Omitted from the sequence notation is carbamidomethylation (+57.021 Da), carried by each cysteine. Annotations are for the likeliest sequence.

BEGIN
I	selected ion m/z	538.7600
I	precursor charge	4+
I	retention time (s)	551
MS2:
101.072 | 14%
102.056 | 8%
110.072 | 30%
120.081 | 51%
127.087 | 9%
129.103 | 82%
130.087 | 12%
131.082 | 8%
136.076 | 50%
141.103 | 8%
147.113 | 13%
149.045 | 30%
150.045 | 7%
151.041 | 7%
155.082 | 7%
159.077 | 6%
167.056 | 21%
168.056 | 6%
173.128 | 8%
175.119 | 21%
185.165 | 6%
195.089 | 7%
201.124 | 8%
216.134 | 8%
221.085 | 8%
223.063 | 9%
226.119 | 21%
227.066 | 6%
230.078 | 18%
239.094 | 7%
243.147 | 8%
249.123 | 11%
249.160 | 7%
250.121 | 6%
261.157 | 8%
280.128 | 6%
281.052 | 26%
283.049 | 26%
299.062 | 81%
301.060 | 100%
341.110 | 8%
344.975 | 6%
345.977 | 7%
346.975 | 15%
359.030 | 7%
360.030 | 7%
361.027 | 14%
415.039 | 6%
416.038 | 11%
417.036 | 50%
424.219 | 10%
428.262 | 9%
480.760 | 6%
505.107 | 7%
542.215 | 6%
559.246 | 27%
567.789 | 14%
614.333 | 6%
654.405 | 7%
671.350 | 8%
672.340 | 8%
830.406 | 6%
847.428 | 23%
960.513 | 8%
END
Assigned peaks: y1 +K 147.113 | y2 +N 261.157 | y2 2+ 131.082 | y7 847.428 | y7 2+ 424.219 | y8 +L 960.513 | y8 2+ 480.760 | b2 +SK 216.134 | b5 +NND 559.246 | b5 2+ 280.128 | y1-H2O 129.103 | y1-NH3 130.087 | y2-H2O 243.147 | y5-NH3 614.333 | y7-NH3 830.406 | Imm-Q 101.072 | Imm-E 102.056 | Imm-Y 136.076
Call: SKNNDLQDNYLSEQNKNK (probable)
Modified residues: none
Chemical formula: C88H142N28O35
Error: -3.9 ppm
Intensity explained: 29%
Bonds covered: 6 of 17
Source protein: Leucine zipper protein 1 (LUZP1, Q86V48)
Location: 317-334
Organism: Homo sapiens
Measured neutral mass: 2151.011 Da

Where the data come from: The sample comes from Homo sapiens. Sample conditions: material: fibroblast cells; treatment: interleukin 1-beta; extract: nuclear protein fraction; method: data-dependent LC-MS/MS, Q Exactive, label-free. Enzyme used for proteolysis: trypsin. Dissociation method: HCD.